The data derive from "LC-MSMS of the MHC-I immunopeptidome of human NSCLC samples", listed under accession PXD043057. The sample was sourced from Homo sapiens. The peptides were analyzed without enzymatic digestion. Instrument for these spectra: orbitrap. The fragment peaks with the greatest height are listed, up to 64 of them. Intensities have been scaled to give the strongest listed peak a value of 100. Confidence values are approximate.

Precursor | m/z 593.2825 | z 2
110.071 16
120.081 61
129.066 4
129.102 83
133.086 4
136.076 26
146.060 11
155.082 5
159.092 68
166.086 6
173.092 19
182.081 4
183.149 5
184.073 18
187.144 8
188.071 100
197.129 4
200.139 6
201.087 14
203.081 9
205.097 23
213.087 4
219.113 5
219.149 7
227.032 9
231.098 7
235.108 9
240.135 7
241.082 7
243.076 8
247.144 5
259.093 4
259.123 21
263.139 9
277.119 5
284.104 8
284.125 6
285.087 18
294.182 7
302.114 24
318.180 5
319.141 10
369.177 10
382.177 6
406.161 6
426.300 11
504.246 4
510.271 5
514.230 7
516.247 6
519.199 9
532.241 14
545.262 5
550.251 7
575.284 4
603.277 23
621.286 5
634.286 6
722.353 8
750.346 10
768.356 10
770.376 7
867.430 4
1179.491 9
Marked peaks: 120.08 is imm. F | 136.08 is imm. Y | 159.09 is imm. W | 205.10 is y1 | 231.10 is a2 | 241.08 is b2-H2O | 259.09 is b2 | 302.11 is y2-NH3 | 318.18 is internal AFV | 319.14 is y2 | 369.18 is b3-H2O | 382.18 is internal YAF | 510.27 is internal KYAF | 532.24 is b4-H2O | 550.25 is b4 | 603.28 is b5-H2O | 621.29 is b5 | 750.35 is b6-H2O | 768.36 is b6 | 867.43 is b7
Likeliest peptide: EEKYAFVNW
Est. probability: 99%
Not ruled out: n/a
Mods: none
Elemental formula: C57H76N12O16
Error: +0.2 ppm
Intensity explained: 38%
Bond coverage: 6 of 8
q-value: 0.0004